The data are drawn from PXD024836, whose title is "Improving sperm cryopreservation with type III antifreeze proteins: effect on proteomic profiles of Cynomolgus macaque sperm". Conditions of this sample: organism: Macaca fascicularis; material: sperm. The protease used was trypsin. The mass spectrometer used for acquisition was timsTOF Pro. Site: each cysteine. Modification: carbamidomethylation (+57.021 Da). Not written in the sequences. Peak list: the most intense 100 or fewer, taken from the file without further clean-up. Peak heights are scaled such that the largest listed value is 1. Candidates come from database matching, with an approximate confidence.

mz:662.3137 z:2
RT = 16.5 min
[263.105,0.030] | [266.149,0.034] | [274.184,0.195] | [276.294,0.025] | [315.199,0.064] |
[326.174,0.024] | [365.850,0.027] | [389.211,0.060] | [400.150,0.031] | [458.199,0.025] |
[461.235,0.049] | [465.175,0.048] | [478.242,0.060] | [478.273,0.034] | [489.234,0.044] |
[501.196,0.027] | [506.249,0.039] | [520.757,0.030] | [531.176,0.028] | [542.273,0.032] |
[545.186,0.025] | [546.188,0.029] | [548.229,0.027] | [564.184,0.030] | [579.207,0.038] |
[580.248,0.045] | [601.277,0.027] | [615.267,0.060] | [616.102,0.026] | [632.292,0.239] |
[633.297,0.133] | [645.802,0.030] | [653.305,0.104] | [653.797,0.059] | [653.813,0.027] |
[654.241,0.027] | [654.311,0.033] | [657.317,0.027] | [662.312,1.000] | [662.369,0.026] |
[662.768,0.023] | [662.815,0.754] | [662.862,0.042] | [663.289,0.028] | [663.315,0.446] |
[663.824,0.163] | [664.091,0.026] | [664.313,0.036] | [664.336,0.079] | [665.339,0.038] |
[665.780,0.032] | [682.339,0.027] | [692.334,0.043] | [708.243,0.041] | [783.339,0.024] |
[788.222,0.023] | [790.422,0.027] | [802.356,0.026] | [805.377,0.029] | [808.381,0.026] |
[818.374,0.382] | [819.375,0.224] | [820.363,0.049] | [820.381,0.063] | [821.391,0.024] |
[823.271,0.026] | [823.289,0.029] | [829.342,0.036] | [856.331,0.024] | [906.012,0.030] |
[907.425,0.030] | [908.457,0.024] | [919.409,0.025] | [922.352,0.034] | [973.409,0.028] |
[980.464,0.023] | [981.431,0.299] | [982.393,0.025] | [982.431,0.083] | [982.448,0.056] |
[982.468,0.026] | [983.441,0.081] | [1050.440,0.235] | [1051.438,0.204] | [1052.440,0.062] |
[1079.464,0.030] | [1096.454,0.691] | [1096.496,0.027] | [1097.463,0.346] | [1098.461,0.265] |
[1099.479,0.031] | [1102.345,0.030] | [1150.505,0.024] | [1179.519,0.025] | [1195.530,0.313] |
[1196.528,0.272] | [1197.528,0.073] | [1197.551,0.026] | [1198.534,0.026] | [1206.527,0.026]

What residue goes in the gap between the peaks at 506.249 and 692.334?
The spacing comes out at 186.085. That corresponds to tryptophan (W), residue mass 186.079.

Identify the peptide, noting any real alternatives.
  KVDYWNEDVR - confident

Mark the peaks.
274.184 [y2], 315.199 [a3], 326.174 [b3-NH3], 389.211 [y3], 465.175 [DYW internal], 489.234 [b4-NH3], 506.249 [b4], 615.267 [y5-NH3], 632.292 [y5], 633.297 [y5+i], 653.305 [precursor-H2O²⁺], 653.797 [precursor-NH3²⁺], 653.813 [precursor-H2O²⁺+i], 654.311 [precursor-H2O²⁺+2i], 662.312 [precursor²⁺], 662.815 [precursor²⁺+i], 663.315 [precursor²⁺+2i], 664.336 [a5], 665.339 [a5+i], 692.334 [b5], 818.374 [y6], 819.375 [y6+i], 820.381 [y6+2i], 821.391 [y6+3i], 981.431 [y7], 982.431 [y7+i], 983.441 [y7+2i], 1050.440 [b8], 1051.438 [b8+i], 1052.440 [b8+2i], 1096.454 [y8], 1097.463 [y8+i], 1098.461 [y8+2i], 1195.530 [y9], 1196.528 [y9+i], 1197.528 [y9+2i], 1198.534 [y9+3i]

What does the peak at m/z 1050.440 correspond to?
m/z: 1050.440 | Ion: b8 | Description: the first 8 residues (KVDYWNED), charge 1+

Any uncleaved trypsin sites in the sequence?
The peptide has 1, after K1.

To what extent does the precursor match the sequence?
That is an error of -9.6 ppm, since the calculated m/z is 662.3200.

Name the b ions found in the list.
b4, b5 and b8.